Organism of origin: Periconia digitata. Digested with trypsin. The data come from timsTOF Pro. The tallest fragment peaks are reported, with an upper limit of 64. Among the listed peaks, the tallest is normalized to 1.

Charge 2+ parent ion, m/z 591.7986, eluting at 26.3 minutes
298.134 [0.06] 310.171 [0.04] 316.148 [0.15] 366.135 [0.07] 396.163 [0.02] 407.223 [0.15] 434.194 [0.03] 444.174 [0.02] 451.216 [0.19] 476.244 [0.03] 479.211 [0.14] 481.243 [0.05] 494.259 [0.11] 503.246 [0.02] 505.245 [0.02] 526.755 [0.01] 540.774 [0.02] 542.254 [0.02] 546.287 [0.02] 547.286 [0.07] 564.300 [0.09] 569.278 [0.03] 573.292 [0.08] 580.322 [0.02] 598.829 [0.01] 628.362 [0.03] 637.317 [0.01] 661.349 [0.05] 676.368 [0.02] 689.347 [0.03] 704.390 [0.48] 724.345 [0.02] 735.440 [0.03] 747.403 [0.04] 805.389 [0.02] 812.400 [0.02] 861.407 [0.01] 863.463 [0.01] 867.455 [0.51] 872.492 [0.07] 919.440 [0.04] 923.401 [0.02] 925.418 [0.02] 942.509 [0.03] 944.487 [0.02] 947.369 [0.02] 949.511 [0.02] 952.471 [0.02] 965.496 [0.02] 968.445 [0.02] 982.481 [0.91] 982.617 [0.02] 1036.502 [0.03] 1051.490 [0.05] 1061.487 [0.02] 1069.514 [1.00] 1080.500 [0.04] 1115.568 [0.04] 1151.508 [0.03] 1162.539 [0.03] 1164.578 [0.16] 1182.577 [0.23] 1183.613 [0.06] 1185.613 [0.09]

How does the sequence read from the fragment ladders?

Charge 2+ and m/z 591.7986 put the neutral mass of the precursor at 1181.583 Da.

y ions: C-terminus first, starting mass water plus a proton (19.018):
y2 310.171: +291.153 = perhaps K + Y (order unknown)
y3 407.223: +97.052 = P
y4 494.259: +87.036 = S
y6 704.390: +210.131 = perhaps L/I + P (order unknown)
y7 867.455: +163.065 = Y
y8 982.481: +115.026 = D
y9 1069.514: +87.033 = S
From the final y ion to the full peptide (MH+): 113.08 = L/I

In the b series, reading runs from the N-terminus and begins at a proton (1.007):
b? 316.148: +315.141 = perhaps E + W (order unknown)
b? 479.211: +163.063 = Y
b? 689.347: +210.136 = perhaps L/I + P (order unknown)
b? 1036.502: +347.155 = an unassigned stretch
Step from the last b ion to MH+ less water: 128.08 = K

Across the two ladders, b 1036.502 to the complement of y 310.171: 163.08 = Y

That gives LSDY(210.136 Da)SPYK; these steps do not settle the rest. L stands for leucine or isoleucine, which have the same mass.

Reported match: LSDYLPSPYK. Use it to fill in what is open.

LP accounts for the 210.136 gap (calc. 210.137).
Peptide mass: 1181.597 Da (calculated).

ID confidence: near certain
Explained peaks: [(1069.51, "y9"), (982.48, "y8"), (867.46, "y7"), (704.39, "y6"), (451.22, "a4"), (407.22, "y3"), (316.15, "b3"), (479.21, "b4"), (494.26, "y4"), (573.29, "y5-H2O"), (298.13, "b3-H2O"), (1051.49, "y9-H2O"), (661.35, "a6"), (310.17, "y2"), (689.35, "b6"), (1036.50, "b9"), (476.24, "y4-H2O")]